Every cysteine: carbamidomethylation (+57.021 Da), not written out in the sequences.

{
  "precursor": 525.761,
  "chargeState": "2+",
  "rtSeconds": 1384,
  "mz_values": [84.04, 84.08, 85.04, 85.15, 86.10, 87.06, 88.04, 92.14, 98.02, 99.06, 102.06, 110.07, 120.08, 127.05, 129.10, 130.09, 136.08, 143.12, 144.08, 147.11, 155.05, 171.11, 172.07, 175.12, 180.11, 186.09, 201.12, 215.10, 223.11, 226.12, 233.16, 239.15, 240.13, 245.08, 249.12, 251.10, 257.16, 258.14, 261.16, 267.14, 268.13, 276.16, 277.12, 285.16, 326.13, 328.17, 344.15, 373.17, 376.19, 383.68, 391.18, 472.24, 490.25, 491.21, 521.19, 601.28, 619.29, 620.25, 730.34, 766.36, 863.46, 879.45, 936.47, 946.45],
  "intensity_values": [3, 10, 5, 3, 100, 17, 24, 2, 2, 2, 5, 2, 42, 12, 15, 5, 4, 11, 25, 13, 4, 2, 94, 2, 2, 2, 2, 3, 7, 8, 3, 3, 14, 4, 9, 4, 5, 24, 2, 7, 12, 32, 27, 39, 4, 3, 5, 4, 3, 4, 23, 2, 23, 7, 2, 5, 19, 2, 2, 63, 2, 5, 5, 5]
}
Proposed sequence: NGIFEVDEK
P(correct): 99%
Modified residues: none; Formula: C46H71N11O17; Monoisotopic mass: 1049.5029 Da; Cleavages seen: 8 of 8; Source protein: 3-isopropylmalate dehydratase large subunit (leuC, A3DHI4); Location: 225-233; Protein's organism: Acetivibrio thermocellus; Order not shown by the fragments: none
Fragment annotation: 147.11 -> y1; 276.16 -> y2; 391.18 -> y3; 490.25 -> y4; 619.29 -> y5; 766.36 -> y6; 383.68 -> y6(2+); 879.45 -> y7; 936.47 -> y8; 172.07 -> b2; 285.16 -> b3; 129.10 -> y1-H2O; 130.09 -> y1-NH3; 258.14 -> y2-H2O; 373.17 -> y3-H2O; 472.24 -> y4-H2O; 601.28 -> y5-H2O; 155.05 -> b2-NH3; 267.14 -> b3-H2O; 268.13 -> b3-NH3; 87.06 -> a1; 144.08 -> a2; 257.16 -> a3; 143.12 -> int. GI-CO; 171.11 -> int. GI; 215.10 -> int. VD; 233.16 -> int. IF-CO; 245.08 -> int. DE; 249.12 -> int. FE-CO; 261.16 -> int. IF; 277.12 -> int. FE; 326.13 -> int. EVD-H2O; 344.15 -> int. EVD; 376.19 -> int. FEV; 491.21 -> int. FEVD; 84.04 -> imm E-H2O; 84.08 -> imm K-NH3; 86.10 -> imm L/I; 88.04 -> imm D; 102.06 -> imm E; 120.08 -> imm F

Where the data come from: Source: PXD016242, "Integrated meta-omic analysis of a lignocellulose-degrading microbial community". Conditions of this sample: organism: SEM1b microbial consortium (Ruminiclostridium thermocellum, Coprothermobacter proteolyticus, Methanothermobacter thermautotrophicus and others); material: cells from culture; medium: spruce cellulose medium; time: 38 h. Peptides were generated by digestion with trypsin. Which instrument and fragmentation? Q Exactive and HCD.